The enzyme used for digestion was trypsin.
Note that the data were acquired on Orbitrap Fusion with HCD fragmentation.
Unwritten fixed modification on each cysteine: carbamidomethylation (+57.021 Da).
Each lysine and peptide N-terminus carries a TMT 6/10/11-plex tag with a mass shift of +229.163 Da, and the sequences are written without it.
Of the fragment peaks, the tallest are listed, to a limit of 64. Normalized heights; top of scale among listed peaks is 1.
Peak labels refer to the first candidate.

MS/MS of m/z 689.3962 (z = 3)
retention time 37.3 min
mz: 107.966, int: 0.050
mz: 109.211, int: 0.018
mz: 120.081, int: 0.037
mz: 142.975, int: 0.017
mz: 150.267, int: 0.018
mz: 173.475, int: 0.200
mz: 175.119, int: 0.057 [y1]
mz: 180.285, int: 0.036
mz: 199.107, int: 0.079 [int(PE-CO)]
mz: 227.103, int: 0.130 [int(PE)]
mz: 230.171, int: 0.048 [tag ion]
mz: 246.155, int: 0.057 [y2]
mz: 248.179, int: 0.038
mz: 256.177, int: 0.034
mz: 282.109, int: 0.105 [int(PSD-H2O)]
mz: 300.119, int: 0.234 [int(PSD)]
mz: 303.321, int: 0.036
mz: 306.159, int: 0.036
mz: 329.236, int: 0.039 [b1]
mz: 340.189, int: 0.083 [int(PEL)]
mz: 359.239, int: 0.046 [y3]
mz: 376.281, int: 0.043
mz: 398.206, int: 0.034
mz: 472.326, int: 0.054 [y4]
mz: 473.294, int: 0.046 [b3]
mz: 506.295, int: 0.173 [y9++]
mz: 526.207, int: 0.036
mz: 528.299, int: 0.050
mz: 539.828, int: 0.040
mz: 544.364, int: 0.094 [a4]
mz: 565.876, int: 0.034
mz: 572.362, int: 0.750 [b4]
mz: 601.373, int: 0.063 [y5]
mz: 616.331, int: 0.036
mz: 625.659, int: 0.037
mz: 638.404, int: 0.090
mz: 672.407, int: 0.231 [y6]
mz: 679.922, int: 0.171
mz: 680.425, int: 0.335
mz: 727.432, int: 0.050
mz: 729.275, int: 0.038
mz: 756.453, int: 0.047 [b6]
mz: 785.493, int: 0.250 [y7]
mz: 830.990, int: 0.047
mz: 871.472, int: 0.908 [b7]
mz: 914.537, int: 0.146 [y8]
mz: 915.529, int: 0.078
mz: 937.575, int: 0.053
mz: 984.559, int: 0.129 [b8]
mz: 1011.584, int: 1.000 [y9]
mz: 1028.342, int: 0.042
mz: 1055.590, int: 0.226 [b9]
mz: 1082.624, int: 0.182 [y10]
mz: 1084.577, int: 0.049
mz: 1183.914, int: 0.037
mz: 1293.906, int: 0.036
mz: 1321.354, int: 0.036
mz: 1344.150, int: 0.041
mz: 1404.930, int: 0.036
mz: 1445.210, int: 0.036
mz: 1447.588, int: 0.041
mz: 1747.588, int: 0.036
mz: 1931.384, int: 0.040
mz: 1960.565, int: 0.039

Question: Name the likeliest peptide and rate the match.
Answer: VSGVPSDIAPELAELIAR
Match probability: 99%
Competing matches: none in contention